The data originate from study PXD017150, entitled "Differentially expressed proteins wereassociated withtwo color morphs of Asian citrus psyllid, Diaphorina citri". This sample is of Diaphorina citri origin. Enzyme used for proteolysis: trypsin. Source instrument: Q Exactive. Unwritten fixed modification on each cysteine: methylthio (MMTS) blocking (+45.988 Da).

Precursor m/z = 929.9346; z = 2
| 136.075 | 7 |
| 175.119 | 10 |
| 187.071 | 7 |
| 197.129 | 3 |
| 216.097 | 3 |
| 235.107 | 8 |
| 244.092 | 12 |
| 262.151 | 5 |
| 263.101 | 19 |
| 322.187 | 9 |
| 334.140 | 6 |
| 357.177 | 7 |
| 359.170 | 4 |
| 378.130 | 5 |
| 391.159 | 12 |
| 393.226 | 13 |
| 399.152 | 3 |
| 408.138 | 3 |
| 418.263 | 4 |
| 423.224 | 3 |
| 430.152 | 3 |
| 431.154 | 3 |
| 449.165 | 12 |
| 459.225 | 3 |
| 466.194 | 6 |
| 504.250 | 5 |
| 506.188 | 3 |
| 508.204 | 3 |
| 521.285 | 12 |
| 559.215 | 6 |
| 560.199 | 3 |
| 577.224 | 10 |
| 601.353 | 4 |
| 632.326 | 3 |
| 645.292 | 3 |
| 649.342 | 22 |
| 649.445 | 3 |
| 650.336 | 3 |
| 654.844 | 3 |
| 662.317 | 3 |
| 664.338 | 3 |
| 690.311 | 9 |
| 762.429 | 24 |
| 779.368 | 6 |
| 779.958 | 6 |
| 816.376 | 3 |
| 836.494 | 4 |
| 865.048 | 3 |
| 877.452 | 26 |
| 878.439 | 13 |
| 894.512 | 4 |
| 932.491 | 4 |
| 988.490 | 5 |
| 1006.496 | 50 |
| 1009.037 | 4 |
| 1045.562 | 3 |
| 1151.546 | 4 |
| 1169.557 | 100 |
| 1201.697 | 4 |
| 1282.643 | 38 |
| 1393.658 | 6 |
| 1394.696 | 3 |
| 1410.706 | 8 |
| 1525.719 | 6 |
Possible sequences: {"ADFDQLYEDIQQAFR": "99%"}
Modifications: none
Molecular formula: C83H119N21O28
Share of listed intensity explained: 80%
Cleavages seen: 13 of 14
Protein match: H(+)-transporting two-sector ATPase (LOC103507511, A0A1S3CY29)
Organism: Diaphorina citri
Order not fixed by the main ion series: A1-D2
Fragment ions:
| 136.075 | 7 | imm Y
| 175.119 | 10 | y(1)
| 187.071 | 7 | b(2)
| 197.129 | 3 | ?
| 216.097 | 3 | DQ-CO internal
| 235.107 | 8 | DF-CO internal
| 244.092 | 12 | DQ internal
| 262.151 | 5 | ?
| 263.101 | 19 | DF internal
| 322.187 | 9 | y(2)
| 334.140 | 6 | b(3)
| 357.177 | 7 | DQL internal
| 359.170 | 4 | ?
| 378.130 | 5 | DFD internal
| 391.159 | 12 | FDQ internal
| 393.226 | 13 | y(3)
| 399.152 | 3 | ?
| 408.138 | 3 | YED internal
| 418.263 | 4 | ?
| 423.224 | 3 | ?
| 430.152 | 3 | ?
| 431.154 | 3 | b(4)-H2O
| 449.165 | 12 | b(4)
| 459.225 | 3 | ?
| 466.194 | 6 | ?
| 504.250 | 5 | y(4)-NH3
| 506.188 | 3 | DFDQ internal
| 508.204 | 3 | ?
| 521.285 | 12 | y(4)
| 559.215 | 6 | b(5)-H2O
| 560.199 | 3 | b(5)-NH3
| 577.224 | 10 | b(5)
| 601.353 | 4 | ?
| 632.326 | 3 | ?
| 645.292 | 3 | ?
| 649.342 | 22 | y(5)
| 649.445 | 3 | ?
| 650.336 | 3 | ?
| 654.844 | 3 | ?
| 662.317 | 3 | a(6)
| 664.338 | 3 | ?
| 690.311 | 9 | b(6)
| 762.429 | 24 | y(6)
| 779.368 | 6 | ?
| 779.958 | 6 | ?
| 816.376 | 3 | ?
| 836.494 | 4 | ?
| 865.048 | 3 | ?
| 877.452 | 26 | y(7)
| 878.439 | 13 | ?
| 894.512 | 4 | ?
| 932.491 | 4 | ?
| 988.490 | 5 | y(8)-H2O
| 1006.496 | 50 | y(8)
| 1009.037 | 4 | ?
| 1045.562 | 3 | ?
| 1151.546 | 4 | y(9)-H2O
| 1169.557 | 100 | y(9)
| 1201.697 | 4 | ?
| 1282.643 | 38 | y(10)
| 1393.658 | 6 | ?
| 1394.696 | 3 | ?
| 1410.706 | 8 | y(11)
| 1525.719 | 6 | y(12)